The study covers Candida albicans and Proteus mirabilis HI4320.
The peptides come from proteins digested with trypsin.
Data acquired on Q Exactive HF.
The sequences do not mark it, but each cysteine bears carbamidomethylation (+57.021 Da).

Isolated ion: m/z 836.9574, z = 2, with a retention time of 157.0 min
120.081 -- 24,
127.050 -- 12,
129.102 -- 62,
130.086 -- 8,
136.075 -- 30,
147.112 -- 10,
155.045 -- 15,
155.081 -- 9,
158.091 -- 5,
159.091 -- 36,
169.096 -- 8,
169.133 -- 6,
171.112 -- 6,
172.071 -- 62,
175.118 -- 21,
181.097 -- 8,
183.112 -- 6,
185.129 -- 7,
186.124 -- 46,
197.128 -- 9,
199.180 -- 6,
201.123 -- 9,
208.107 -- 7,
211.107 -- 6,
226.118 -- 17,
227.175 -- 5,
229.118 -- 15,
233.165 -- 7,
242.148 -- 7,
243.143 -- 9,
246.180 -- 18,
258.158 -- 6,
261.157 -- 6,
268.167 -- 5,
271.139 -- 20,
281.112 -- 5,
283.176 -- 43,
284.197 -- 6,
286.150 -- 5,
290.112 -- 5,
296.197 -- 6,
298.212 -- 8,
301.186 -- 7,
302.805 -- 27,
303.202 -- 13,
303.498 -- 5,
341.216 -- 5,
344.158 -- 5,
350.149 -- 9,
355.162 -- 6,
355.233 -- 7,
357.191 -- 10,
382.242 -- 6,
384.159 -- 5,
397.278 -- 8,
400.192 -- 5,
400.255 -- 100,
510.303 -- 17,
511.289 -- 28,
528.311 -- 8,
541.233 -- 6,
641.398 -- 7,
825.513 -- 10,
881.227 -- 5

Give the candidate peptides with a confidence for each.
GNVEYWVALIQPGKV [0.99]

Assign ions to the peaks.
400.255 (y4), 172.071 (b2), 283.176 (internal-PGK), 159.091 (imm(W)), 136.075 (imm(Y)), 511.289 (y5-17), 271.139 (b3), 246.180 (y2), 155.045 (b2-17), 303.202 (y3), 357.191 (internal-WVA), 825.513 (y8), 243.143 (a3), 298.212 (internal-ALI), 528.311 (y5), 397.278 (internal-VALI), 641.398 (y6), 355.233 (internal-LIQ), 284.197 (internal-VAL), 382.242 (y4-18)

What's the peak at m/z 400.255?
Peak m/z 400.255 -> y4: the last 4 residues (PGKV), charge 1+.

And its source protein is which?
Large ribosomal subunit protein uL16 (rplP, B4F1J1, Proteus mirabilis), residues 87 to 101.